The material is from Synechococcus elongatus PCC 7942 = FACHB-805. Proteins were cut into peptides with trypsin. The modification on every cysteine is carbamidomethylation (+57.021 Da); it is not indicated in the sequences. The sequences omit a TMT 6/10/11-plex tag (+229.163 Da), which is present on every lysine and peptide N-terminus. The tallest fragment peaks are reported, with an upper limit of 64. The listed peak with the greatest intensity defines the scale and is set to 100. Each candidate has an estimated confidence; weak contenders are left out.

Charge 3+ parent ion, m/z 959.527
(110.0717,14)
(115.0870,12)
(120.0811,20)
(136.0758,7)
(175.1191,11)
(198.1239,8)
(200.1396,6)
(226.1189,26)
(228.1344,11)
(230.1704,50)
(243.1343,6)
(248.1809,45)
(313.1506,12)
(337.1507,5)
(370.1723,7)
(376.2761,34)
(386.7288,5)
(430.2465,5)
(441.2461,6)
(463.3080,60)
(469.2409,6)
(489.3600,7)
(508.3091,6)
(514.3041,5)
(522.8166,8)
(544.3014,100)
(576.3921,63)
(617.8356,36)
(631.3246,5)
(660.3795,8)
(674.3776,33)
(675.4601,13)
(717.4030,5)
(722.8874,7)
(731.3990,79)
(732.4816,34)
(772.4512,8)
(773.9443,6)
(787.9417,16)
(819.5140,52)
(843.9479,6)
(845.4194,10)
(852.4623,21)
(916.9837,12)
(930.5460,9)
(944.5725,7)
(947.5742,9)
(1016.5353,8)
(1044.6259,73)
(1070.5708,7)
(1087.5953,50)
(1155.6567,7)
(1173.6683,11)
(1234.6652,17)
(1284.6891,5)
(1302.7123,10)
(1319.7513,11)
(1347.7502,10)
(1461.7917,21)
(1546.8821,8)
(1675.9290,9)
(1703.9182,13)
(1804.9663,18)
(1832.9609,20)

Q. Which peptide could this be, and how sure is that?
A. RLSGESIDFLNLEEPQSGVLSK (prob. 0.99)

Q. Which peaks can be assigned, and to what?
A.
376.2761  y1
463.3080  y2
576.3921  y3
675.4601  y4
732.4816  y5
819.5140  y6
947.5742  y7
1044.6259  y8
522.8166  y8++
1173.6683  y9
1302.7123  y10
772.4512  b5
386.7288  b5++
430.2465  b6++
1087.5953  b8
544.3014  b8++
1234.6652  b9
617.8356  b9++
1347.7502  b10
674.3776  b10++
1461.7917  b11
731.3990  b11++
787.9417  b12++
1703.9182  b13
852.4623  b13++
1832.9609  b14
916.9837  b14++
930.5460  y7-NH3
514.3041  y8-NH3++
1155.6567  y9-H2O
1284.6891  y10-H2O
1070.5708  b8-NH3
722.8874  b11-NH3++
843.9479  b13-NH3++
1319.7513  a10
1675.9290  a13
1804.9663  a14
198.1239  internal PQ-CO
200.1396  internal LN-CO
226.1189  internal PQ
228.1344  internal LN
243.1343  internal LE
313.1506  internal PQS
370.1723  internal PQSG
469.2409  internal PQSGV
120.0811  imm F
230.1704  intact tag

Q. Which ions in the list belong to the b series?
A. b5, b6, b8, b9, b10, b11, b12, b13 and b14.

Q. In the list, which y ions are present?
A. y1, y2, y3, y4, y5, y6, y7, y8, y9 and y10.

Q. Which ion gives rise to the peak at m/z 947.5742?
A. m/z 947.5742 represents y7, namely the last 7 residues (QSGVLSK), charge 1+.